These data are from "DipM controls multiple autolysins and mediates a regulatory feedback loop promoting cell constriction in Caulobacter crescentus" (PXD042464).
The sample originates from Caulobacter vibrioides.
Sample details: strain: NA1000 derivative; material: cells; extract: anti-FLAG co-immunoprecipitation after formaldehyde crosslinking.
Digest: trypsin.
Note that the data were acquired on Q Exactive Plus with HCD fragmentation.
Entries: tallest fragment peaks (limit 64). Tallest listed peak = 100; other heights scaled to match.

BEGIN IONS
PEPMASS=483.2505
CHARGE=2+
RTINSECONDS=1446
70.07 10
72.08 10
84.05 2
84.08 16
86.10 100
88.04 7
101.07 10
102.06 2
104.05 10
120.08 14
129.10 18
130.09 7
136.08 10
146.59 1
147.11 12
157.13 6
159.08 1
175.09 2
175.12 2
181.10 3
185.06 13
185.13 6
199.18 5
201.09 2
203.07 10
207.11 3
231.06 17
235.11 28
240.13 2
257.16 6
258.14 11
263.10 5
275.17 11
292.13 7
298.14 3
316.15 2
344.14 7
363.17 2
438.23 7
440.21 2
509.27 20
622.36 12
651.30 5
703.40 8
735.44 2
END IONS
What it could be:
- DDLIAYQK (0.99)
Precursor mass error: -0.1 ppm
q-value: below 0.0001
Measured neutral mass: 964.486 Da
Residues the ladder does not order: none
Marked peaks: 147.11 y1 | 275.17 y2 | 438.23 y3 | 509.27 y4 | 622.36 y5 | 735.44 y6 | 231.06 b2 | 344.14 b3 | 129.10 y1-H2O | 130.09 y1-NH3 | 257.16 y2-H2O | 258.14 y2-NH3 | 88.04 a1 | 203.07 a2 | 316.15 a3 | 157.13 int IA-CO | 185.13 int IA | 207.11 int AY-CO | 235.11 int AY | 292.13 int YQ | 363.17 int AYQ | 84.05 Imm-Q-NH3 | 84.08 Imm-K-NH3 | 86.10 Imm-L/I | 101.07 Imm-Q | 136.08 Imm-Y